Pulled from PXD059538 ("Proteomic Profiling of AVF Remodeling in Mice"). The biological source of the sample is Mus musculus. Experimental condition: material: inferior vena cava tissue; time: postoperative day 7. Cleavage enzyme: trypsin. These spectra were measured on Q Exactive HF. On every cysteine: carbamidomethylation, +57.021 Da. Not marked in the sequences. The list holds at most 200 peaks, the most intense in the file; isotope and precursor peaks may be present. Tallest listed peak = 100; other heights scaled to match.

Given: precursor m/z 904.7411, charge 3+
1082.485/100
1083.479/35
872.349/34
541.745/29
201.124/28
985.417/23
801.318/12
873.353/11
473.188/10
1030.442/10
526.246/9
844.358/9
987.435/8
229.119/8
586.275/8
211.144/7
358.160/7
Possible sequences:
* DLEDLEEWINEMLPIACDESYK | 99%
Calculated monoisotopic mass: 2711.1983 Da
Bond coverage: 11 of 21
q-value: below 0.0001
Protein match: Spectrin alpha chain, erythrocytic 1 (Spta1, P08032)
Location: 1506-1527
Species: Mus musculus
Assigned peaks: [(201.124, "a2"), (211.144, "internal LP"), (229.119, "b2"), (358.160, "b3"), (473.188, "b4"), (526.246, "y4"), (541.745, "y9(2+)"), (586.275, "b5"), (801.318, "y6"), (844.358, "b7"), (872.349, "y7"), (873.353, "y7 M+1"), (985.417, "y8"), (1030.442, "b8"), (1082.485, "y9"), (1083.479, "y9 M+1")]